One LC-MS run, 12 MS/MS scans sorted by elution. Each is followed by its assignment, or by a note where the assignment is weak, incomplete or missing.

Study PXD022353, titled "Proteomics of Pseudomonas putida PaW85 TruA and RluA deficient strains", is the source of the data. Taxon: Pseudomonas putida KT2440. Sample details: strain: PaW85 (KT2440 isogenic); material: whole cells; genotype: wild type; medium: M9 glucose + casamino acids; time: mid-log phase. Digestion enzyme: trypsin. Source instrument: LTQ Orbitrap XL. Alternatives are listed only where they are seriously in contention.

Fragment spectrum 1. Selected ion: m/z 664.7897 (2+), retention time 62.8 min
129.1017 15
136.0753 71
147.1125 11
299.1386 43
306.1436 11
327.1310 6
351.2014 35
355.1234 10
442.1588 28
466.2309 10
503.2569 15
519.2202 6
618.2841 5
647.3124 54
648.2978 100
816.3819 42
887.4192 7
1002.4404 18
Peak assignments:
y4	503.26
y5 +N(+0.98)	618.28
y7 +PT	816.38
y8 +A	887.42
y9 +D	1002.44
b2 +YY	327.13
b3 +D	442.16
a2	299.14
Y immonium	136.08
Possible peptides:
1. YYDAPTN(+0.98)DVNR (confidence 98%)
Theoretical neutral mass: 1327.5681 Da
Intensity explained: 48%
Source protein: Aminotransferase (tyrB, Q88LG1)
Protein positions: 151-161
Neutral mass: 1327.565 Da

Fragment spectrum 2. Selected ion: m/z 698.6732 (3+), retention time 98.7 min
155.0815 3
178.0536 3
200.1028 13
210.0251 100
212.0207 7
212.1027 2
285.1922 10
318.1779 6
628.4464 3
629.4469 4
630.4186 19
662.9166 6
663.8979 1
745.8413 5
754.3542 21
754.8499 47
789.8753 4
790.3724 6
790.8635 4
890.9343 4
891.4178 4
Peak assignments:
y3 +GNK	318.18
y14++	754.85
y15++ +A	790.37
y17++ +TT	891.42
b3 +AGA	200.10
y14-H2O++	745.84
Possible peptides:
1. AGAITTAPN(+0.98)ESSGDLKFDGNK (confidence 60%)
2. AGAITTAPNESSGDLKFDGNK via the M+1 peak (confidence 15%)
The 1 Da shift has two readings: isotope or deamidation.
Neutral mass: 2092.998 Da

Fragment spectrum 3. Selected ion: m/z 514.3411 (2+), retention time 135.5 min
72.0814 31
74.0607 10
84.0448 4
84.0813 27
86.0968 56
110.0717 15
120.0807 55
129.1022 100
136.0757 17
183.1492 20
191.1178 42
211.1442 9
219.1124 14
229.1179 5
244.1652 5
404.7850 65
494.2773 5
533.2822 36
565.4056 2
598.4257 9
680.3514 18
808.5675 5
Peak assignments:
y2 +PK	244.17
y5 +LKL	598.43
y7 +PI	808.57
y7++	404.79
b2 +FA	219.11
y1-H2O	129.10
a2	191.12
internal PI-CO	183.15
internal PI	211.14
internal PILKL	565.41
K-NH3 immonium	84.08
L/I immonium	86.10
F immonium	120.08
Possible peptides:
1. FAPILKLPK via the M+1 peak (confidence 55%)
Neutral mass: 1026.668 Da (M+1 peak)

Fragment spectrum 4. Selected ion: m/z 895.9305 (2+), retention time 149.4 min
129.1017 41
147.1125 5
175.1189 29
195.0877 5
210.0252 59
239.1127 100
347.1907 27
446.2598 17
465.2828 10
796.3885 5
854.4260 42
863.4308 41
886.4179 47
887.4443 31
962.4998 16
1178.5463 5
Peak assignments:
y1 +K	147.11
y3 +AE	347.19
y4 +V	446.26
y10	1178.55
b2 +HT	239.11
b4 +LL	465.28
y1-H2O	129.10
p-CH4SO++	863.43
p-H2O++	886.42
Possible peptides:
1. HTLLM(+15.99)FDAFHDVAEK via the M+1 peak (confidence 90%)
Theoretical neutral mass: 1788.8505 Da
Intensity explained: 61%
Source protein: Aconitate hydratase B (acnB, Q88KF1)
Protein positions: 121-135
Neutral mass: 1789.846 Da (M+1 peak)

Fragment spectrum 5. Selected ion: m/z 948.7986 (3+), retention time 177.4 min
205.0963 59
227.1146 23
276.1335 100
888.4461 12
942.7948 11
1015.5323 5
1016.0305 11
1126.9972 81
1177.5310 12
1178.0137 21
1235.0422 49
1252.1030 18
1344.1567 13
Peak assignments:
y2 +AH	227.11
y19++	1015.53
b23++	1252.10
b25++ +IA	1344.16
y17-H2O++	888.45
y19++ M+1	1016.03
Possible peptides:
1. STEFANYHVDIAIIRPTSSGPMDIAH via the M+2 peak (confidence 60%)
Neutral mass: 2843.374 Da (M+2 peak)

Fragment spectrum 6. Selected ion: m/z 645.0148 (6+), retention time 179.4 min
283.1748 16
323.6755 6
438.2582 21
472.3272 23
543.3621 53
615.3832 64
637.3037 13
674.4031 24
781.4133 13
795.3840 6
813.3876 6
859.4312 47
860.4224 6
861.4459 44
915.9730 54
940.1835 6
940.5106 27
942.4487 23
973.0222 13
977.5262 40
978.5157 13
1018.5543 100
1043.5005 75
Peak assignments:
y6++	323.68
y9 +PFK	1018.55
y15++	859.43
y16++ +L	915.97
y25+++	940.18
internal PGK	283.17
y25+++ M+1	940.51
Possible peptides:
1. AQTETSITLTPGKHTLQLILGDQYHVPFKPSVESK via the M+1 peak (confidence 55%)
Neutral mass: 3864.045 Da (M+1 peak)

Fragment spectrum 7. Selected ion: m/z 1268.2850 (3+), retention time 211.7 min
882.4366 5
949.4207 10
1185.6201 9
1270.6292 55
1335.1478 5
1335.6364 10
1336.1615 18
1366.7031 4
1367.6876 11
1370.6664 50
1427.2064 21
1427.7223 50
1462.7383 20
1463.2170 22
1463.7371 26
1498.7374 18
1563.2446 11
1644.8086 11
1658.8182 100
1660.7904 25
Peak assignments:
y15	1658.82
y23++	1270.63
y24++ +E	1335.15
y25++ +A	1370.67
y26++ +L	1427.21
y27++ +A	1462.74
b9	949.42
Possible peptides:
1. IDQASYEAALAEPLNASYHVPTPEVNAPYIAEMAR via the M+1 peak (confidence 50%)
2. IDEASYQAALAEPLNASYHVPTPEVNAPYIAEMAR via the M+1 peak (confidence 10%)
Neutral mass: 3801.833 Da (M+1 peak)

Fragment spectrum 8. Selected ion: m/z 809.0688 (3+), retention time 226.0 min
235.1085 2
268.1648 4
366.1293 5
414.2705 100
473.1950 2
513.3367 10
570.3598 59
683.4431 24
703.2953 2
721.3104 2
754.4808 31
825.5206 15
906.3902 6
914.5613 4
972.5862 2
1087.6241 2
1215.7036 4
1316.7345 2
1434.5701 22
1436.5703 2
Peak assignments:
y4	414.27
y5 +V	513.34
y6 +G	570.36
y7 +L	683.44
b5	473.20
b7 +TF	721.31
b9 +GQ	906.39
b13	1434.57
b7-H2O	703.30
internal PGL	268.16
internal SYD	366.13
Possible peptides:
1. AGENTTFGQYSYDFASLGVPGLK via the M+3 peak (confidence 90%)
Theoretical neutral mass: 2421.1489 Da
Intensity explained: 79%
Neutral mass: 2424.185 Da (M+3 peak)

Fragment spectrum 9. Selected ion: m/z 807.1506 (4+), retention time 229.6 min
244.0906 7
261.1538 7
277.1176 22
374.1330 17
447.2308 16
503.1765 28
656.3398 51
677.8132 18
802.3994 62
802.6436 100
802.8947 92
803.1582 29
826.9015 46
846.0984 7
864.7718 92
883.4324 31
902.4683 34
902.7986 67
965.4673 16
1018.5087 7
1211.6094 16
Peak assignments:
y2 +NK	261.15
y3 +W	447.23
y18++	1018.51
y22++	1211.61
y24+++ +GL	864.77
y25+++ +L	902.47
b2 +QD	244.09
b3-NH3	374.13
b4-NH3	503.18
p-H2O++++	802.40
p-NH3++++	802.64
internal FE	277.12
p-NH3++++ M+1	802.89
y25+++ M+1	902.80
Possible peptides:
1. QDFELGLGSLEHELPRDDSGLDIAGIWNK via the M+1 peak (confidence 85%)
Theoretical neutral mass: 3223.5786 Da
Intensity explained: 74%
Source protein: DNA helicase-related protein (PP_3691, Q88GN0)
Protein positions: 579-607
Neutral mass: 3224.573 Da (M+1 peak)

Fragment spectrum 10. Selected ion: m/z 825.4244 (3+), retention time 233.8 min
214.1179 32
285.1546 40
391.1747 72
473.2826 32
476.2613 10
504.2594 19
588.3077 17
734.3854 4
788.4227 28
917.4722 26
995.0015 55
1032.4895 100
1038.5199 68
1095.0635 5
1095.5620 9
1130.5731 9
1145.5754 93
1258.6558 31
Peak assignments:
y18++	995.00
y19++ +S	1038.52
y20++ +I	1095.06
y21++ +A	1130.57
b2 +VN	214.12
b3 +A	285.15
y20++ M+1	1095.56
Possible peptides:
1. VNAISPDVITAFNAALDRATEER via the M+1 peak (confidence 60%)
Neutral mass: 2473.251 Da (M+1 peak)

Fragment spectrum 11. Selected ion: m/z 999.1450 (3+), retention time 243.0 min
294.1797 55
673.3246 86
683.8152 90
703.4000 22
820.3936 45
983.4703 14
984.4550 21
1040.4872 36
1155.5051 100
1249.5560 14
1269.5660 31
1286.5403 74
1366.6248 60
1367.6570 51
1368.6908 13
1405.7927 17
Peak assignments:
y6	673.32
y7 +F	820.39
y9 +GY	1040.49
y10 +N(+0.98)	1155.51
b12-H2O	1249.56
Possible peptides:
1. FIWGTFADANGSPITIM(+15.99)N(+0.98)GYFPQGESR via the M+2 peak (confidence 55%)
Neutral mass: 2994.413 Da (M+2 peak)

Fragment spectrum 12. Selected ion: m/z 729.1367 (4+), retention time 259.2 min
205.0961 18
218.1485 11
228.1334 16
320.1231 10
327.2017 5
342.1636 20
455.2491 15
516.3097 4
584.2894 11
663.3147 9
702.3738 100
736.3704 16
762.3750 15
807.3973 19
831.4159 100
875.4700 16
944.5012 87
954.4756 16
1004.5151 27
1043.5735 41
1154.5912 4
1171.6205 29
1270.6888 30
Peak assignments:
y2 +AK	218.15
y5 +NAI	516.31
y7 +GE	702.37
y8 +E	831.42
y9 +L	944.50
y10 +V	1043.57
y11 +Q	1171.62
y12 +V	1270.69
b2 +GF	205.10
b7	736.37
b8 +A	807.40
b9 +F	954.48
y11-NH3	1154.59
internal VQ	228.13
internal FGD	320.12
internal VVQ	327.20
Possible peptides:
1. GFFGDLVAFM(+15.99)TSGPVVVQVLEGENAIAK via the M+2 peak (confidence 90%)
Theoretical neutral mass: 2910.4837 Da
Intensity explained: 82%
Source protein: Nucleoside diphosphate kinase (ndk, Q88PK1)
Protein positions: 58-85
Neutral mass: 2912.518 Da (M+2 peak)